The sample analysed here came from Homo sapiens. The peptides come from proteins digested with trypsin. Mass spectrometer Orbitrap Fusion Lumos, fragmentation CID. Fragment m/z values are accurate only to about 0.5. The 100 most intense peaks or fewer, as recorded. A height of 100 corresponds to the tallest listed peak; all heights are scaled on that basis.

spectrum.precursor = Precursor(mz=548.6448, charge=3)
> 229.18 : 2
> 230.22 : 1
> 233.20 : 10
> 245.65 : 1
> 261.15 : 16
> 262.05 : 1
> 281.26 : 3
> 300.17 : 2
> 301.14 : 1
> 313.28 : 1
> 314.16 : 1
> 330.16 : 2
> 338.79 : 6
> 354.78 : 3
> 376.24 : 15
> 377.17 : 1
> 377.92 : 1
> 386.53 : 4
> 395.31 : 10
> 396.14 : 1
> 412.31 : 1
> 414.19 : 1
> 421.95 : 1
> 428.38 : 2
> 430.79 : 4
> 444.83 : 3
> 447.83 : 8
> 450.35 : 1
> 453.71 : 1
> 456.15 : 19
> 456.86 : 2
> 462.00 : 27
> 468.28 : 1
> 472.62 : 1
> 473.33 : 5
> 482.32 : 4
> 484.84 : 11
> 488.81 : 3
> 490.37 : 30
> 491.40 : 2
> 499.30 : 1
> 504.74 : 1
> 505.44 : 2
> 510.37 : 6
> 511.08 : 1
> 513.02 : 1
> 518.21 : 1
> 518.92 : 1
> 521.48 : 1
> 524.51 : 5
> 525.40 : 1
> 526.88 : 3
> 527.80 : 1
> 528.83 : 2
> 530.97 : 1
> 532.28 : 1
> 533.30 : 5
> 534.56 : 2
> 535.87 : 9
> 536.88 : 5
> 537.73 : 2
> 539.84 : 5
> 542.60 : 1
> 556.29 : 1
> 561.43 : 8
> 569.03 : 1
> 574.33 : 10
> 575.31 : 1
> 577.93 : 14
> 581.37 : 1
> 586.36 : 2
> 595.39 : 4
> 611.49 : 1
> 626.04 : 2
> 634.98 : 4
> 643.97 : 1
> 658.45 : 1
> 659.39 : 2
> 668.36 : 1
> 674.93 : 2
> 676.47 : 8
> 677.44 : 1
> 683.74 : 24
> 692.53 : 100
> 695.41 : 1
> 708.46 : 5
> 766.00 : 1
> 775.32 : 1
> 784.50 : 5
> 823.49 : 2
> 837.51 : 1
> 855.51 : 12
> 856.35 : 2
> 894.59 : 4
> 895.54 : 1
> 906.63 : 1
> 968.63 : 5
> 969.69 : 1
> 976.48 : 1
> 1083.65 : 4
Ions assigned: 233.20 a2; 261.15 b2; 281.26 y3(2+); 338.79 y4(2+); 376.24 y1; 377.17 y1 isotope; 395.31 y5(2+); 428.38 b8(2+); 430.79 y6(2+); 484.84 b9(2+); 490.37 y2; 491.40 y2 isotope; 526.88 y8-H2O(2+); 533.30 b10-H2O(2+); 535.87 y8(2+); 561.43 y3; 574.33 b5; 575.31 b5 isotope; 659.39 y4-NH3; 676.47 y4; 677.44 y4 isotope; 692.53 y11(2+); 784.50 b7; 855.51 b8; 856.35 b8 isotope; 968.63 b9; 969.69 b9 isotope; 1083.65 b10
Suggested sequence: LFPDTPLALDANK(tmt)
Conf.: 0.99
Modified residues: a TMT 6/10/11-plex tag on K13; Formula: C73[13C]4H123N16[15N]O22; Intensity explained: 56%; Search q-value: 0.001; From protein: Interleukin enhancer-binding factor 3 (ILF3, Q12906); Location: 588-600; Residues the ladder does not order: L1-F2, P3-T5, P6-L7